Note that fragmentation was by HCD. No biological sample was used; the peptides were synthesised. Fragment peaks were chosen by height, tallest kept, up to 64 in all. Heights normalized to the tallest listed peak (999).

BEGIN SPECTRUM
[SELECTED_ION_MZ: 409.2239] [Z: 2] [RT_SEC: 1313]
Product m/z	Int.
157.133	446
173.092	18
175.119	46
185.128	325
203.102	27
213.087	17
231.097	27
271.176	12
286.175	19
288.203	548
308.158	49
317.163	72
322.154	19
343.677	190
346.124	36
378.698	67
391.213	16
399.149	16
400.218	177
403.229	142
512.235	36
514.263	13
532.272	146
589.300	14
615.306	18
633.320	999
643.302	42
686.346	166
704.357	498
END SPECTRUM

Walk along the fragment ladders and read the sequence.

With a charge of 2+, the precursor at m/z 409.2239 amounts to 816.433 Da as a neutral molecule.

Starting from water plus a proton (19.018), the y series reads from the C-terminus:
y1 175.119: +156.101 = R
y2 288.203: +113.084 = L/I
y3 403.229: +115.026 = D
y4 532.272: +129.043 = E
y5 633.320: +101.048 = T
y6 704.357: +71.037 = A
From the end of the y ladder to the whole peptide (MH+): 113.08 = L/I

b series, read from the N-terminus, beginning at a proton (1.007):
b2 185.128: +184.121 = a gap consistent with A + L/I
b3 286.175: +101.047 = T

The matched peptide is LATEDIR, calculated mass 816.434 Da. The steps do not tell L from I, so the letters chosen there are not shown by the ladders.

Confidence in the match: 99%
Fragment matches:
mz,ion
633.32,y(5)
288.20,y(2)
704.36,y(6)
157.13,a(2)
185.13,b(2)
343.68,y(6)-18^2+
400.22,p-18^2+
686.35,y(6)-18
532.27,y(4)
403.23,y(3)
317.16,y(5)^2+
308.16,y(5)-18^2+
175.12,y(1)
346.12,int. TED
512.24,b(5)-18
203.10,int. TE-28
231.10,int. TE
286.18,b(3)
615.31,y(5)-18
173.09,int. AT
213.09,int. TE-18
514.26,y(4)-18
271.18,y(2)-17